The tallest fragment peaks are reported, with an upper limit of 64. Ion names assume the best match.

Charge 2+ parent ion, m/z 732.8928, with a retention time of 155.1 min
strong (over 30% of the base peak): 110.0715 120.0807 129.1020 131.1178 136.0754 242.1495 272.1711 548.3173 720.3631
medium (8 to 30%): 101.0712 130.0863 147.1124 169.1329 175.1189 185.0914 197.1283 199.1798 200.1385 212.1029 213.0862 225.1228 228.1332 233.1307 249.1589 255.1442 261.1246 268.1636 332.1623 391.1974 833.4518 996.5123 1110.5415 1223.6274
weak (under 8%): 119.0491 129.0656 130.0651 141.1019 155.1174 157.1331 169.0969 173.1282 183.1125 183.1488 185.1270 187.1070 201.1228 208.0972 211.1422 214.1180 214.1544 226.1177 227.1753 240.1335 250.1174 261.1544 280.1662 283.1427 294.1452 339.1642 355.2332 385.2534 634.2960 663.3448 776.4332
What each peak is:
175.1189	y1 +R
272.1711	y2 +P
385.2534	y3 +I
548.3173	y4 +Y
663.3448	y5 +N(deam)
720.3631	y6 +G
833.4518	y7 +L
996.5123	y8 +Y
1223.6274	y10 +LN
242.1495	b2 +LQ
355.2332	b3 +L
255.1442	y2-NH3
225.1228	b2-NH3
214.1544	a2
183.1488	internal IP-CO
200.1385	internal LN-CO
211.1422	internal IP
228.1332	internal LN
391.1974	internal LNY
101.0712	imm. Q
136.0754	imm. Y
Best match: LQLNYLGN(deam)YIPR
Conf.: 0.99
Molecular formula: C68H105N17O19 | Explained intensity: 52% | Residues whose order the peaks leave open: L1-Q2

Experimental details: Sample origin: Homo sapiens. Recorded for this sample: strain: HUVEC (primary human umbilical vein endothelial cells); material: endothelial cells; treatment: interleukin 1-beta; extract: nuclear protein fraction; method: label-free DDA, Q Exactive. The proteins had been digested by trypsin. Fragmentation = HCD.